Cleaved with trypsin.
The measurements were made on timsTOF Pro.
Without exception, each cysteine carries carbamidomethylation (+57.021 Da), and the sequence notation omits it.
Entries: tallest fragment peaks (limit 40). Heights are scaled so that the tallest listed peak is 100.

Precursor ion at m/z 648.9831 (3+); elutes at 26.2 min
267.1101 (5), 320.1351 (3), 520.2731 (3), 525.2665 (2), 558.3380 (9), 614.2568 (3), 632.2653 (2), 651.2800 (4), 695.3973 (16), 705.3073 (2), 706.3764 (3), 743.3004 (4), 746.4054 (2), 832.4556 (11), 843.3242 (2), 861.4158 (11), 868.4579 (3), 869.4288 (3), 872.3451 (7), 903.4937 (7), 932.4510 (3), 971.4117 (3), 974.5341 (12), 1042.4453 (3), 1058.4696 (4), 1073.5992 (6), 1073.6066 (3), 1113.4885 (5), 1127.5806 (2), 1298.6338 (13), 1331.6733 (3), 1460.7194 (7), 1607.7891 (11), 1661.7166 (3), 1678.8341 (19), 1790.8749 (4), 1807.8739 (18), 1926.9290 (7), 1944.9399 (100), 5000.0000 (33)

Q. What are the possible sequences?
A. HEAFEEEVAAHHNAVVR (very strong, 99%)

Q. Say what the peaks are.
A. y5 (558.3380); y6 (695.3973); y7 (832.4556); y8 (903.4937); y9 (974.5341); y10 (1073.5992); y12 (1331.6733); y13 (1460.7194); y14 (1607.7891); y15 (1678.8341); y16 (1807.8739); b2 (267.1101); b5 (614.2568); b6 (743.3004); b7 (872.3451); b8 (971.4117); b9 (1042.4453); b10 (1113.4885); b3-H2O (320.1351); prec (1944.9399)